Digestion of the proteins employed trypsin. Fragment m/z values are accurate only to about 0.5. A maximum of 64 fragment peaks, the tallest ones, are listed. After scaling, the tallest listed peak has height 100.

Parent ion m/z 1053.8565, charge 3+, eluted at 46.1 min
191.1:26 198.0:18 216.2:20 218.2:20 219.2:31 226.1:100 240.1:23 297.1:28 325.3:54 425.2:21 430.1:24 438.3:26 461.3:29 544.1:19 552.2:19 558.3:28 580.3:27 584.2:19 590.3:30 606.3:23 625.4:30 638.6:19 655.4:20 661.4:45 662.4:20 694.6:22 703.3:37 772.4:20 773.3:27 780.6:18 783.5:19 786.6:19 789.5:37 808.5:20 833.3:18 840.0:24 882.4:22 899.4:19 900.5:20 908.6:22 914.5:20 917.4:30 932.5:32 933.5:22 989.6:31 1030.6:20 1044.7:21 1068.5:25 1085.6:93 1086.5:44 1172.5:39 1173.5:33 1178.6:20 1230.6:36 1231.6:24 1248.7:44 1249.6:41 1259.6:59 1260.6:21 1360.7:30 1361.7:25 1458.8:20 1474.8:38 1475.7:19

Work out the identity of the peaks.
y10+ (1085.6) | y12+ (1259.6) | y6+ (661.4) | y10+ 13C (1086.5) | b13+ (1248.7) | b13+ 13C (1249.6) | y11+ (1172.5) | y14+ (1474.8) | y7+ (789.5) | b13-H2O+ (1230.6) | y11+ 13C (1173.5) | b9+ (932.5) | b10+ (989.6) | b2+ (219.2) | y13+ (1360.7) | y5+ (590.3) | y8+ (917.4) | y4+ (461.3) | a2+ (191.1) | y10-NH3+ (1068.5) | y13+ 13C (1361.7) | b13-H2O+ 13C (1231.6) | b9+ 13C (933.5) | y12+ 13C (1260.6) | y2+ (218.2) | y6+ 13C (662.4) | y7-NH3+ (772.4) | b9-H2O+ (914.5) | y30+++ (1030.6) | b18++ or y8-NH3+ (900.5) | y8-H2O+ (899.4) | y14+ 13C (1475.7)

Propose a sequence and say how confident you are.
AFTGEGQKLGSTAPQVLNTSSPAQQAENEAK [firm]

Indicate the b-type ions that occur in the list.
b2, b9, b10 and b13.